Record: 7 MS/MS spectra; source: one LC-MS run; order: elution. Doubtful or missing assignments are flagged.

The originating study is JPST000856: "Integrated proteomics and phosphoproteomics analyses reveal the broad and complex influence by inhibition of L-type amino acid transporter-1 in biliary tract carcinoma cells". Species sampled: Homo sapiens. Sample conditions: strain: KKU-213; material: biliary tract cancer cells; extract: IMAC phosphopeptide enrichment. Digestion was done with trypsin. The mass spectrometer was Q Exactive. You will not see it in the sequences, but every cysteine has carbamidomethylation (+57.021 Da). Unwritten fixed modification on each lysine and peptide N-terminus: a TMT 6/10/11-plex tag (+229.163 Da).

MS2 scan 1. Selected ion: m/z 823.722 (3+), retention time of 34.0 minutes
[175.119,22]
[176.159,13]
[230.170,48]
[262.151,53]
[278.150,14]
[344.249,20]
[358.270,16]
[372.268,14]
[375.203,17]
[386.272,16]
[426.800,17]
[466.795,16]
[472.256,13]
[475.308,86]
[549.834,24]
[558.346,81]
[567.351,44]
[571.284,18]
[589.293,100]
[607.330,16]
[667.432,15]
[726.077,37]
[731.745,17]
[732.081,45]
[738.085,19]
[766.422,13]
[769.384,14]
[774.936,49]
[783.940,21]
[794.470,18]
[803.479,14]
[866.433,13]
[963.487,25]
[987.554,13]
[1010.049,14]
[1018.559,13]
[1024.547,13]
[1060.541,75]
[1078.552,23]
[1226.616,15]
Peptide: RKHS[Phospho]PS[Phospho]PPPPT[Phospho]PTESR - 95%
Elemental formula: C92[13C]8H166N27[15N]2O37P3 | Theoretical neutral mass: 2468.1421 Da
Annotation: 175.12 = y1+ | 230.17 = intact tag | 262.15 = y2+ | 372.27 = b2++ | 386.27 = b1+ | 475.31 = b4-H3PO4++ | 571.28 = y5-H2O+ | 589.29 = y5+ | 607.33 = b6-H3PO4++ | 769.38 = y7-H3PO4+ | 866.43 = y8-H3PO4+ | 963.49 = y9-H3PO4+ | 1060.54 = y10-H3PO4+

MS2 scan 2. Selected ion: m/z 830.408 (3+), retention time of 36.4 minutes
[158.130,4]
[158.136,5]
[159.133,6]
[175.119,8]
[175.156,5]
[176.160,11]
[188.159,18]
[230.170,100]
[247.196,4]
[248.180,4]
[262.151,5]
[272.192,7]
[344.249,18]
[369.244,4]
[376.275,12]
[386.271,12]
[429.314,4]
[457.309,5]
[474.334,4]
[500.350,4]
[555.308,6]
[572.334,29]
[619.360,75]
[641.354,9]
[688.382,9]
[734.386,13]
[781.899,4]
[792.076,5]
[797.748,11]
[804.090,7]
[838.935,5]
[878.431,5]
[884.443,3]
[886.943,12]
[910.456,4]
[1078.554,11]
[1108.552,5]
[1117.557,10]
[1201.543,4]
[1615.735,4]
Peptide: RADSGEEENT[Phospho]KN[Deamidated]GGEK - 90%
Elemental formula: C90[13C]12H169N25[15N]3O41P | Theoretical neutral mass: 2488.2051 Da
Annotation: 230.17 = intact tag | 376.28 = y1+ | 386.27 = b1+ | 429.31 = a2+ | 457.31 = b2+ | 555.31 = b3-NH3+ | 572.33 = b3+ | 619.36 = y4+ | 641.35 = b4-H2O+ | 734.39 = y5+ | 797.75 = parent-H3PO4+++ | 886.94 = b12-H3PO4++ | 910.46 = y13-H3PO4++

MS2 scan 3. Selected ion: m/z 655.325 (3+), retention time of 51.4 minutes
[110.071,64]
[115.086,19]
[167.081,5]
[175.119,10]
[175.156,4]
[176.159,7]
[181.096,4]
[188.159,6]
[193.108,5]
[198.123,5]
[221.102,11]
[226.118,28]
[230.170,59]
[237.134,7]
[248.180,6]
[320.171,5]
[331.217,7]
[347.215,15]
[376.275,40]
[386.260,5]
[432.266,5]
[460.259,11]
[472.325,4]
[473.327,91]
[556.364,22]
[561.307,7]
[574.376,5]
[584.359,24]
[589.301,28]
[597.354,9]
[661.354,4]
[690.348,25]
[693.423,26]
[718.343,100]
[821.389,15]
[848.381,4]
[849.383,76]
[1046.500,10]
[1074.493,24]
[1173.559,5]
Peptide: TEEEMPQVHT[Phospho]PK - 99%
Elemental formula: C76[13C]8H137N18[15N]2O29PS | Theoretical neutral mass: 1962.9528 Da
Annotation: 110.07 = Imm-H | 198.12 = internal-PQ-CO | 226.12 = internal-PQ | 230.17 = intact tag | 237.13 = internal-VH | 331.22 = b1+ | 347.22 = y4-H3PO4++ | 376.28 = y1+ | 432.27 = a2+ | 460.26 = b2+ | 473.33 = y2+ | 556.36 = y3-H3PO4+ | 561.31 = a3+ | 589.30 = b3+ | 690.35 = a4+ | 693.42 = y4-H3PO4+ | 718.34 = b4+ | 821.39 = a5+ | 849.38 = b5+ | 1046.50 = a7+ | 1074.49 = b7+ | 1173.56 = b8+

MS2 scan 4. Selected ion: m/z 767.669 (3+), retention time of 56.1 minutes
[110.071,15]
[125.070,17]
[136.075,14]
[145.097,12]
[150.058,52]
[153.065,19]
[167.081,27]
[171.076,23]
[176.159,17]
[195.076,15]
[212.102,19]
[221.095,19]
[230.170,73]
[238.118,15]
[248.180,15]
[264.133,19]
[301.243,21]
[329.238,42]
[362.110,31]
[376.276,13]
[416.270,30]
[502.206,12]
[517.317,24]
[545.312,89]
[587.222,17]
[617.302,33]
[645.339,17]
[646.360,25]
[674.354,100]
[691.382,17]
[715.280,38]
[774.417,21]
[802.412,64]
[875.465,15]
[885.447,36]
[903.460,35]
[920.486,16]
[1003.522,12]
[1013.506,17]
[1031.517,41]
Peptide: VSEEQTQPPS[Phospho]PAGAGM[Oxidation]STAM - 70%; or VSEEQTQPPSPAGAGM[Oxidation]S[Phospho]TAM - 15%; or VSEEQTQPPSPAGAGM[Oxidation]ST[Phospho]AM - 5%
Positional isomers that this scan does not fully resolve.
Annotation (top candidate): 150.06 = y1+ | 221.10 = y2+ | 230.17 = intact tag | 301.24 = a1+ | 329.24 = b1+ | 362.11 = internal-PPS[Phospho] | 416.27 = b2+ | 517.32 = a3+ | 545.31 = b3+ | 587.22 = internal-PPS[Phospho]PAG | 646.36 = a4+ | 674.35 = b4+ | 774.42 = a5+ | 802.41 = b5+ | 875.47 = a6+ | 885.45 = b6-H2O+ | 903.46 = b6+ | 1003.52 = a7+ | 1013.51 = b7-H2O+ | 1031.52 = b7+

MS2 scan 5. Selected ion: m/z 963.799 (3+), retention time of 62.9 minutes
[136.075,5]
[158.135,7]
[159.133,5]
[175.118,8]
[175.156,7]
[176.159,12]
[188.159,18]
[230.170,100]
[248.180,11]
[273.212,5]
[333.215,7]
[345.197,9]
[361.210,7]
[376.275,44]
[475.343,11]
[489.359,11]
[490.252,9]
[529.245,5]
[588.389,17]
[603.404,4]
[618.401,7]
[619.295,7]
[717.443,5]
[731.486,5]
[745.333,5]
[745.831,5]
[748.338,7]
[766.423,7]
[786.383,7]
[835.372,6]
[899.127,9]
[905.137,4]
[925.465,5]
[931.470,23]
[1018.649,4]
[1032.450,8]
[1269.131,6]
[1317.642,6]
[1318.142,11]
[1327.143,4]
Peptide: MEEESQS[Phospho]QGRDLTLEENQVK via the M+1 peak - 55%; or MEEESQSQGRDLT[Phospho]LEENQVK via the M+1 peak - 35%; or MEEES[Phospho]QSQGRDLTLEENQVK via the M+1 peak - 5%
Positional isomers that this scan does not fully resolve.
Annotation (top candidate): 230.17 = intact tag | 333.22 = a1+ | 361.21 = b1+ | 376.28 = y1+ | 475.34 = y2+ | 490.25 = b2+ | 603.40 = y3+ | 619.30 = b3+ | 717.44 = y4+ | 748.34 = b4+ | 835.37 = b5+ | 1032.45 = b7-H3PO4+

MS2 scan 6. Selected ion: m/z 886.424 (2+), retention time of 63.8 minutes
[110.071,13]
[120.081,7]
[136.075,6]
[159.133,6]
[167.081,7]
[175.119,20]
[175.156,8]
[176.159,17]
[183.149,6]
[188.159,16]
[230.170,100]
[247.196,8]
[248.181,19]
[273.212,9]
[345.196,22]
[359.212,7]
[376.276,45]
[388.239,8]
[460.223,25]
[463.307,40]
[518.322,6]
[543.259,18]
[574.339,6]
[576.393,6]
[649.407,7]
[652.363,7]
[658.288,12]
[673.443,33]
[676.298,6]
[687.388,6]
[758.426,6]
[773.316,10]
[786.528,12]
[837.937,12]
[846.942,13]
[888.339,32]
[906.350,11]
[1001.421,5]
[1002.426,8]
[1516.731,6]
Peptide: DDT[Phospho]DDDLPISK - 99%
Elemental formula: C66[13C]8H121N14[15N]2O31P | Theoretical neutral mass: 1770.8330 Da
Annotation: 230.17 = intact tag | 345.20 = b1+ | 376.28 = y1+ | 460.22 = b2+ | 463.31 = y2+ | 543.26 = b3-H3PO4+ | 576.39 = y3+ | 658.29 = b4-H3PO4+ | 673.44 = y4+ | 773.32 = b5-H3PO4+ | 786.53 = y5+ | 888.34 = b6-H3PO4+ | 1001.42 = b7-H3PO4+

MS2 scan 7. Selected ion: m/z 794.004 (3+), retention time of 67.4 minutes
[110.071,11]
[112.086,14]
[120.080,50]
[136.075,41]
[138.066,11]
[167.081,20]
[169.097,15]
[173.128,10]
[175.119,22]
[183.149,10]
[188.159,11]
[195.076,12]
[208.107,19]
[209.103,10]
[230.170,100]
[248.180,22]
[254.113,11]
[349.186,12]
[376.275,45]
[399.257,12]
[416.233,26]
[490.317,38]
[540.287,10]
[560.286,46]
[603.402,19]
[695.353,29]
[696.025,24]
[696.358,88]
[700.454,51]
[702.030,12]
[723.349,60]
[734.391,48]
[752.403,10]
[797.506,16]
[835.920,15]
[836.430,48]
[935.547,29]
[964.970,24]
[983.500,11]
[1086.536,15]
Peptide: ADSGYLFS[Phospho]GS[Phospho]RPPSQVS[Phospho]R - 45%; or ADSGYLFS[Phospho]GS[Phospho]RPPS[Phospho]QVSR - 35%
Positional isomers that this scan does not fully resolve.
Annotation (top candidate): 112.09 = Imm-R-NH3 | 120.08 = Imm-F | 136.08 = Imm-Y | 175.12 = y1+ | 230.17 = intact tag | 416.23 = b2+ | 560.29 = b4+ | 695.35 = a5+ | 723.35 = b5+ | 752.40 = y7-H3PO4+ | 836.43 = b6+ | 983.50 = b7+